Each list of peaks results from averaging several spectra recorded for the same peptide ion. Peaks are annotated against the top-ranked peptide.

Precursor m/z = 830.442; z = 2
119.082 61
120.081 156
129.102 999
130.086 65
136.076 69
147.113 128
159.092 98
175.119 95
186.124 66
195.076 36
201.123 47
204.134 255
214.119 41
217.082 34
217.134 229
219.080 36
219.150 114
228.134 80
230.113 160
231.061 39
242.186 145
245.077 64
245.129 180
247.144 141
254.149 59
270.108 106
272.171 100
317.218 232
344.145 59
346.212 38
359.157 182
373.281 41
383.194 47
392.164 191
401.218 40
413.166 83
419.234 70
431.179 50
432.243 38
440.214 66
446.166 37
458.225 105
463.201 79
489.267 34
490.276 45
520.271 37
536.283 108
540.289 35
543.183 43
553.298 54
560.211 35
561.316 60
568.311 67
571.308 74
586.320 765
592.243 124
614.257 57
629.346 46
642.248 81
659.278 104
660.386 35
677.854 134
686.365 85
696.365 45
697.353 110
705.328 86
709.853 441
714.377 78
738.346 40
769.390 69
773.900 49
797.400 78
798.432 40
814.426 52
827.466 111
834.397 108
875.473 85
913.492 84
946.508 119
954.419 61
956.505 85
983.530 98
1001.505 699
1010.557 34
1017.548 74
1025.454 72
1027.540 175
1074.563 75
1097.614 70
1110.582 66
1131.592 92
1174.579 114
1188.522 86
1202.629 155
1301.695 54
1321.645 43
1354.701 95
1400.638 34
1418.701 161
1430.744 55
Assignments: 147.113 y(1), 204.134 y(2), 317.218 y(3), 432.243 y(4), 489.267 y(5), 586.320 y(6), 714.377 y(7), 827.466 y(8), 956.505 y(9), 1027.540 y(10), 1174.579 y(11), 1321.645 y(12), 1418.701 y(13), 709.853 y(13)²⁺, 773.900 y(14)²⁺, 242.186 b(2), 946.508 b(8), 1074.563 b(9), 129.102 y(1)-H2O, 130.086 y(1)-NH3, 186.124 y(2)-H2O, 568.311 y(6)-H2O, 696.365 y(7)-H2O, 697.353 y(7)-NH3, 1110.582 y(11)-CH4SO, 1354.701 y(13)-CH4SO, 677.854 y(13)-CH4SO²⁺, 686.365 b(6)-H2O, 1010.557 b(9)-CH4SO, 270.108 internal-PGD, 383.194 internal-PGDL, 392.164 internal-PFM(+15.99), 440.214 internal-PGDLG, 463.201 internal-PFM(+15.99)A, 592.243 internal-PFM(+15.99)AE, 705.328 internal-PFM(+15.99)AEL, 120.081 F immonium
Putative peptide: LKPFM(+15.99)AELQPGDLGK (near certain, 99%)
Modified residues: oxidation on M5; Theoretical neutral mass: 1658.8702 Da; Share of listed intensity explained: 52%; Order not fixed by the main ion series: none

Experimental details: The sample was prepared from Escherichia coli. Fragmentation | HCD.